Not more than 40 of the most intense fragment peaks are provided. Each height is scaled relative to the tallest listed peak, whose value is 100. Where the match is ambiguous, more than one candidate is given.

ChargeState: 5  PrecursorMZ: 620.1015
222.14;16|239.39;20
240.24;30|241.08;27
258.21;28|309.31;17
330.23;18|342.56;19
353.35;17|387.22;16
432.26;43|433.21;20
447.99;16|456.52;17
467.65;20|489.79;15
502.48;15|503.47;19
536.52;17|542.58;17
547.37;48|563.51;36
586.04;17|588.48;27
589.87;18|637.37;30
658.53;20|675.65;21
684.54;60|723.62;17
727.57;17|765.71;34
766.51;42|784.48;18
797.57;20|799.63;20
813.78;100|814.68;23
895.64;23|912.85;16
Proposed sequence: QKVGQLEEQC(pam)QEPC(cam)QDTVKIHDVTGR 35%
Identified fragments: b2-NH3 = 240.24 | y4 = 432.26 | y5 = 547.37 | y10(2+) = 563.51 | y15(3+) = 586.04 | b6-NH3 = 637.37 | y6 = 684.54 | y7 = 797.57 | y14(2+) = 813.78 | b8-NH3 or y22(3+) = 895.64

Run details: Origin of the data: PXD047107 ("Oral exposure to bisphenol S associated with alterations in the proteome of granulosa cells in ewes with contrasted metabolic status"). The sample derives from Ovis aries. The study examines how chronic oral bisphenol S exposure (0 or 50 µg/kg/day) affects the granulosa cell proteome of ewes on restricted or well-fed diets, in a 2x2 design with 4 pooled biological replicates per group. Recorded for this sample: strain: Ile-de-France; material: granulosa cells from preovulatory follicles; fraction: gel band 3. The peptides come from proteins digested with trypsin. The data come from LTQ Orbitrap Velos. The fragment scans are low resolution (about ±0.5 m/z).